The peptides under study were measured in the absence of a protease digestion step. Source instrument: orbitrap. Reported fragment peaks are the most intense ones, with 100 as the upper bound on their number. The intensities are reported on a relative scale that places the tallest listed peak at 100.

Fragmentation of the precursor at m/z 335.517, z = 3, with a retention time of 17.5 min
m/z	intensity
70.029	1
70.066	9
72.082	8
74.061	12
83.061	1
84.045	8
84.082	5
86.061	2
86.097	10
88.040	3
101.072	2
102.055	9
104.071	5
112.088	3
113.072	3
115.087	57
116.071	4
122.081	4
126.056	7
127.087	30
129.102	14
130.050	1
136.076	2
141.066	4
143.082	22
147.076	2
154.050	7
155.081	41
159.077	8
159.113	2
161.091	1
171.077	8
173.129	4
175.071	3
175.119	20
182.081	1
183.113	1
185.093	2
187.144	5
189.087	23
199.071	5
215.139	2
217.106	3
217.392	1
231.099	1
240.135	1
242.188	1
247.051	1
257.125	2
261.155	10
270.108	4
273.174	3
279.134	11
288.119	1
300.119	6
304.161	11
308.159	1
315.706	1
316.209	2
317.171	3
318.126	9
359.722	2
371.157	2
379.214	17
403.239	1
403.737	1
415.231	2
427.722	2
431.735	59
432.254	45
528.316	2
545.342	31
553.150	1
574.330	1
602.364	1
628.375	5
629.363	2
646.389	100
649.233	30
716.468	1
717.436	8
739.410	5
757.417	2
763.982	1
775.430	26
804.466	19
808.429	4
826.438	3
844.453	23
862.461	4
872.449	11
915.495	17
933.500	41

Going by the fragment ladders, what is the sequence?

For precursor m/z 335.517 and charge 3+: neutral mass 1003.529 Da.

With water plus a proton (19.018) as the starting point, the y ladder from the C-terminus reads:
y1 175.119: +156.101 = R
y2 304.161: +129.042 = E
y3 432.254: +128.093 = K
y4 545.342: +113.088 = L/I
y5 646.389: +101.047 = T
y6 775.430: +129.041 = E
y7 862.461: +87.031 = S
y8 933.500: +71.039 = A
From the final y ion to the whole peptide (MH+): 71.04 = A

Matched peptide: AASETLKER. Calculated mass: 1003.530 Da. These steps cannot tell L from I.

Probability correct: 0.99
Annotation:
imm T 74.061
imm E-H2O 84.045
imm K-NH3 84.082
imm L/I 86.097
imm E 102.055
imm R-NH3 112.088
a2 115.087
int AS-H2O 141.066
b2 143.082
int AS 159.077
y1 175.119
int TL-CO 187.144
int TL 215.139
int ET 231.099
int LK 242.188
int ASE-H2O 270.108
y4^2 273.174
int ASE 288.119
y2 304.161
y6-H2O^2 379.214
y3-NH3 415.231
y7^2 431.735
y3 432.254
y4-NH3 528.316
y4 545.342
y5-H2O 628.375
y5-NH3 629.363
y5 646.389
y6-H2O 757.417
y6 775.430
y7-H2O 844.453
y7 862.461
y8-H2O 915.495
y8 933.500